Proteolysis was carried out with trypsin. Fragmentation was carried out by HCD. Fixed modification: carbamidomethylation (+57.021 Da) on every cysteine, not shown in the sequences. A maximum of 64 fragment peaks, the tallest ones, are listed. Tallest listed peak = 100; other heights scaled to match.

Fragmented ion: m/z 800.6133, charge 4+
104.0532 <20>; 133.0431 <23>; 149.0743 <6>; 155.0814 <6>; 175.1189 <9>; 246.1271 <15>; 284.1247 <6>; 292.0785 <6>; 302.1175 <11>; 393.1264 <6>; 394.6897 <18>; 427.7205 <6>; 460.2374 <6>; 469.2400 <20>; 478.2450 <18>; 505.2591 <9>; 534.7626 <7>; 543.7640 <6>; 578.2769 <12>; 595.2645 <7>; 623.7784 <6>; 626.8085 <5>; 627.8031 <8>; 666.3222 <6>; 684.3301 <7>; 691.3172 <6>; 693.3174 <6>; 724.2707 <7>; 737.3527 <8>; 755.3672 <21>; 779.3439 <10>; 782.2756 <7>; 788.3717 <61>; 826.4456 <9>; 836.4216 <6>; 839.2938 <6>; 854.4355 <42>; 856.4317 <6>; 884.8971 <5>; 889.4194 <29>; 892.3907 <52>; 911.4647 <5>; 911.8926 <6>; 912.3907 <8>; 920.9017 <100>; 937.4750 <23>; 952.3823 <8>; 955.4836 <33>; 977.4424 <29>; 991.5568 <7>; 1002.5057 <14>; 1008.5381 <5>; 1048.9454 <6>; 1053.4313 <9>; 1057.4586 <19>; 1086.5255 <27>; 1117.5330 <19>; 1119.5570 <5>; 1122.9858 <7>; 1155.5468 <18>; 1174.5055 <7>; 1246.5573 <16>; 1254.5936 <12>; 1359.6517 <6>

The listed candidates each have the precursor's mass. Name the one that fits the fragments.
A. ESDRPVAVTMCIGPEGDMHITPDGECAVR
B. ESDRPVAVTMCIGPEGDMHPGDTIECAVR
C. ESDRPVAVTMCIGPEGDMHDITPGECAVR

C, which is ESDRPVAVTMCIGPEGDMHDITPGECAVR. How many b and y ions does each candidate match? 25 for A, 24 for B and 29 for C.

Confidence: 99%
Fragment assignments:
y17++: 920.90
y7: 788.37
y16++: 892.39
b8: 854.44
b9: 955.48
y18++: 977.44
y8: 889.42
b10: 1086.53
imm C(cam): 133.04
b9-H2O: 937.48
b7: 755.37
b9-H2O++: 469.24
imm M: 104.05
y10: 1117.53
y19++: 1057.46
y7++: 394.69
b9++: 478.25
b11: 1246.56
y9: 1002.51
y11: 1254.59
y14++: 779.34
a8: 826.45
y1: 175.12
y4: 505.26
b7-H2O: 737.35
y17-NH3++: 912.39
y11++: 627.80
b10-H2O++: 534.76
y16+++: 595.26
y20++: 1122.99
b6: 684.33
b11++: 623.78
int GP: 155.08
int MC: 292.08
y17-H2O++: 911.89
int TMC: 393.13
y6: 691.32
b8++: 427.72
b8-H2O: 836.42
y12++: 693.32
int GPE: 284.12
b10++: 543.76
b6-H2O: 666.32
b12: 1359.65
y19-NH3++: 1048.95